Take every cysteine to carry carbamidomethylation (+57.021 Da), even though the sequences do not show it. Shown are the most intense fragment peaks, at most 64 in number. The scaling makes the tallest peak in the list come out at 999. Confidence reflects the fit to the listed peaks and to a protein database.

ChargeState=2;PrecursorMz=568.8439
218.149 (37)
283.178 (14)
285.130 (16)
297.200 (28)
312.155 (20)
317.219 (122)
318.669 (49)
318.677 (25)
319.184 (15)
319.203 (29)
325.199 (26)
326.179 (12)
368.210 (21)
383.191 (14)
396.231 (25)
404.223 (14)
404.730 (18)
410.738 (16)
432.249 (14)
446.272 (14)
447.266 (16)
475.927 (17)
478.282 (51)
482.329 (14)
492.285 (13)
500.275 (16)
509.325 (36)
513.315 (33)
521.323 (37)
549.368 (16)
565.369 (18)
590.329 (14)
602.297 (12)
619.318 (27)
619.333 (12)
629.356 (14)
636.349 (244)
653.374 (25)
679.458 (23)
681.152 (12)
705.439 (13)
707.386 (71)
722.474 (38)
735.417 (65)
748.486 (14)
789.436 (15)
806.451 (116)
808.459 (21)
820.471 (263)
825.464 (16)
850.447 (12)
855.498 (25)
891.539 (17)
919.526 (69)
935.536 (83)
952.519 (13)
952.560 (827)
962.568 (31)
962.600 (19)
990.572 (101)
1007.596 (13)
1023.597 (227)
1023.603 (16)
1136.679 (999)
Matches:
1. LAPARPVDVAK (99%)
Modified residues: none | Calculated monoisotopic mass: 1135.6713 Da | Mass error: +1.7 ppm | Explained intensity: 75% | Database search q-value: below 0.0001 | Protein match: Carboxypeptidase S (CCNA_00773, A0A0H3C6J6) | Observed mass: 1135.673 Da | Stretches of unproven order: A4-R5, P6-V7
Fragment ions:
218.149 (37) "y2"
283.178 (14) "none"
285.130 (16) "none"
297.200 (28) "none"
312.155 (20) "internal-PVD"
317.219 (122) "y3"
318.669 (49) "none"
318.677 (25) "none"
319.184 (15) "none"
319.203 (29) "none"
325.199 (26) "internal-PAR"
326.179 (12) "none"
368.210 (21) "none"
383.191 (14) "none"
396.231 (25) "none"
404.223 (14) "none"
404.730 (18) "none"
410.738 (16) "b8++"
432.249 (14) "y4"
446.272 (14) "none"
447.266 (16) "none"
475.927 (17) "none"
478.282 (51) "none"
482.329 (14) "none"
492.285 (13) "b5-NH3"
500.275 (16) "none"
509.325 (36) "b5"
513.315 (33) "none"
521.323 (37) "internal-PARPV"
549.368 (16) "none"
565.369 (18) "none"
590.329 (14) "none"
602.297 (12) "none"
619.318 (27) "none"
619.333 (12) "none"
629.356 (14) "none"
636.349 (244) "internal-PARPVD"
653.374 (25) "none"
679.458 (23) "none"
681.152 (12) "none"
705.439 (13) "b7"
707.386 (71) "none"
722.474 (38) "none"
735.417 (65) "none"
748.486 (14) "none"
789.436 (15) "none"
806.451 (116) "none"
808.459 (21) "none"
820.471 (263) "b8"
825.464 (16) "none"
850.447 (12) "none"
855.498 (25) "y8"
891.539 (17) "a9"
919.526 (69) "b9"
935.536 (83) "y9-NH3"
952.519 (13) "none"
952.560 (827) "y9"
962.568 (31) "none"
962.600 (19) "none"
990.572 (101) "b10"
1007.596 (13) "none"
1023.597 (227) "y10"
1023.603 (16) "none"
1136.679 (999) "prec"

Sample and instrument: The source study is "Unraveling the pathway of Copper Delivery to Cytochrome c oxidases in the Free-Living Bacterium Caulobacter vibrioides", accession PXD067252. Taxonomy: Caulobacter vibrioides NA1000. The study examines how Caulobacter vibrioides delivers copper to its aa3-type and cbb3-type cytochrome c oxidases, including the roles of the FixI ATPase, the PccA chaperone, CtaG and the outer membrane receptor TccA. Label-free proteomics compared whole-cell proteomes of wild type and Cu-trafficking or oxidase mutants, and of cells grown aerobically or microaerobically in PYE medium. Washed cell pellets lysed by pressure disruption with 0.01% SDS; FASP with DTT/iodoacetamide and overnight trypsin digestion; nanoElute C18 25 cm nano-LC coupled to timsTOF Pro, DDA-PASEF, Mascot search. Sample details: strain: NA1000; material: whole cells. The protease used was trypsin. Spectra from timsTOF Pro.